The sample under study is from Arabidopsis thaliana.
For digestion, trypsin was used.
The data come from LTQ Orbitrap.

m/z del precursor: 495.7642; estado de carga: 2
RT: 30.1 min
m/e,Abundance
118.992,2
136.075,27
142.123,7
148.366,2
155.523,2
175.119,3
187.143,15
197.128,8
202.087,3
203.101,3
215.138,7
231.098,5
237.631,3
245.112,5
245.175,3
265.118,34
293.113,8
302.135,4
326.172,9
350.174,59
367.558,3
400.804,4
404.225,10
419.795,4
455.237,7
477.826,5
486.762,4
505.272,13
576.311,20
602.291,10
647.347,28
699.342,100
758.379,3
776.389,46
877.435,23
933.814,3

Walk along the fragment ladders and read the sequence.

The precursor appears at m/z 495.7642 with charge 2+; its neutral mass is 989.514 Da.

y ladder, starting at 19.018 for water plus a proton, read from the C-terminus:
y1 175.119: +156.101 = R
y 404.225: +229.106 = maybe Q + T; order not shown
y 505.272: +101.047 = T
y 576.311: +71.039 = A
y 647.347: +71.036 = A
y 776.389: +129.042 = E
y 877.435: +101.046 = T
MH+ - last y ion: 113.09 = L/I

These steps get as far as LTEAAT{229.106}R, leaving the gaps open. L stands for leucine or isoleucine, which have the same mass.

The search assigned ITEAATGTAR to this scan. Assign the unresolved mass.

GTA weighs 229.106, for the gap of 229.106.
Total: 989.514 Da calculated, 989.514 Da from the precursor.

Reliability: 99%
Peak assignments:
mz,ion
175.12,y1
404.23,y4
505.27,y5
576.31,y6
647.35,y7
776.39,y8
877.44,y9
215.14,b2
758.38,y8-H2O
197.13,b2-H2O
326.17,b3-H2O
187.14,a2
486.76,precursor-H2O^2
302.14,int. TEA